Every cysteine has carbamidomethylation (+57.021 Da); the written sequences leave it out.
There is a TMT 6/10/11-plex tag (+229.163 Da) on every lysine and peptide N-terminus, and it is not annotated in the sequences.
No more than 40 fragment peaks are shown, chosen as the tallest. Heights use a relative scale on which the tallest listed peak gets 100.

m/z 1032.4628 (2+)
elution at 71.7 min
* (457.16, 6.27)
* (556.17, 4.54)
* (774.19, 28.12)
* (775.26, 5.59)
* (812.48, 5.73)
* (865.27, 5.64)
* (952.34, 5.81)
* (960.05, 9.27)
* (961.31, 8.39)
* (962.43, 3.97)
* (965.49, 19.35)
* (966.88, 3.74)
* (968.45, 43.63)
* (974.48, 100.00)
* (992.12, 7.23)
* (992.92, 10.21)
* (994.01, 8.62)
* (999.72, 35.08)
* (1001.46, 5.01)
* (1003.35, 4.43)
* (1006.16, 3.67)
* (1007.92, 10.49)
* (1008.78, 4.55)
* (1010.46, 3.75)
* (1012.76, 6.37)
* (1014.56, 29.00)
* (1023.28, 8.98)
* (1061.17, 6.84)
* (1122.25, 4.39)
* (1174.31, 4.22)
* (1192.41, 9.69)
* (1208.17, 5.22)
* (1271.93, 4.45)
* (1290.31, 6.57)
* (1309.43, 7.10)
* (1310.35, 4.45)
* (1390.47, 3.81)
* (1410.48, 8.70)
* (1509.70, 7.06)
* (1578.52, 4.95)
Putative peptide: ASS[+79.9663]VTTFTGEPNMCPR (confidence 65%); AS[+79.9663]SVTTFTGEPNMCPR (confidence 30%)
Same sequence; the site is what is uncertain.
Protein match: Cysteine-rich protein 2 (Crip2, Q9DCT8); Residues: 113-128; Organism: Mus musculus; Precursor neutral mass: 2062.911 Da
What each peak is for the first candidate: 457.16 b3-H3PO4, 556.17 b4-H3PO4, 774.19 y6, 775.26 y6 iso1, 960.05 y8, 1003.35 b7, 1023.28 prec-H2O(2+), 1061.17 y9, 1192.41 b10-H3PO4, 1290.31 b10, 1309.43 y11, 1310.35 y11 iso1, 1410.48 y12, 1509.70 y13, 1578.52 y14-H3PO4

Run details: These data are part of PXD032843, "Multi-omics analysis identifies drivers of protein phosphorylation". Sample from Mus musculus. Sample conditions: strain: Collaborative Cross strains (mixed in multiplex); material: liver; treatment: fasted 6 hours; extract: Fe-NTA phosphopeptide enrichment; multiplexed samples: male and female mice of 58 Collaborative Cross strains plus pooled reference. Protease for the digest: trypsin. Method used for fragmentation: CID. MS2 resolution: low (0.5 m/z tolerance).